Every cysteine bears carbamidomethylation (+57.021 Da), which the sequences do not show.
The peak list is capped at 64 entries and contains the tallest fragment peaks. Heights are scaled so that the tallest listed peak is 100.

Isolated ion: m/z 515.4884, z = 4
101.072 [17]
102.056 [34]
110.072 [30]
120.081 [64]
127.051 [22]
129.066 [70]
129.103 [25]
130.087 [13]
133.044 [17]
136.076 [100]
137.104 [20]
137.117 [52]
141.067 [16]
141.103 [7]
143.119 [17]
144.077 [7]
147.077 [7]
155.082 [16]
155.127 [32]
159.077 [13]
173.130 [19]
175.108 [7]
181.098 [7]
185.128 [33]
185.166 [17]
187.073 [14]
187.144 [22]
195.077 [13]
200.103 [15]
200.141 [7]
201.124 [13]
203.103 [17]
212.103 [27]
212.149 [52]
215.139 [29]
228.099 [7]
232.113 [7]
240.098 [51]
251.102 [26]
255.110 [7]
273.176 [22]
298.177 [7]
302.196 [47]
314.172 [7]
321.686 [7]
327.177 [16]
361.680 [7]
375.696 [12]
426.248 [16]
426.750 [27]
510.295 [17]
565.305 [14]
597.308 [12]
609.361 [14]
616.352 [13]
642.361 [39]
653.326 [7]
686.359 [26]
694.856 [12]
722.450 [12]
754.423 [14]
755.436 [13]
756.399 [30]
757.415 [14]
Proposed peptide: EQADYCVSHM(ox)K(+8)PYVDGK(+8)
How sure: good
Precursor error: +4.2 ppm
Intensity explained: 34%
Protein: Spectrin alpha chain, non-erythrocytic 1 (SPTAN1, Q13813)
Protein positions: 2436-2452
Order taken from the database: E1-V7, S8-K11, P12-Y13
Assigned peaks: y(1) at 155.13, y(2) at 212.15, y(3) at 327.18, y(4) at 426.25, y(6) at 686.36, y(10)++ at 597.31, y(1)-H2O at 137.12, y(10)-CH4SO++ at 565.31, b(2)-H2O at 240.10, a(1) at 102.06, Imm-Q at 101.07, Imm-H at 110.07, Imm-C(cam) at 133.04, Imm-Y at 136.08

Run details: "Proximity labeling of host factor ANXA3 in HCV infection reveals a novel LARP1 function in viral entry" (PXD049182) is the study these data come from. The study looks for host proteins near annexin A3 (ANXA3) in hepatitis C virus-infected hepatoma cells, using BioID2 proximity labeling with SILAC quantification. ANXA3-BioID2 or BioID2-only cells, HCV-infected or uninfected, were biotin-labeled. Sample details: organism: Homo sapiens; hepatitis C virus; strain: Huh7.5; material: cell lysate streptavidin pull-down; extract: biotinylated proteins, streptavidin enrichment, in-gel trypsin digest. Proteins were digested with trypsin. Instrument: Q Exactive, HCD.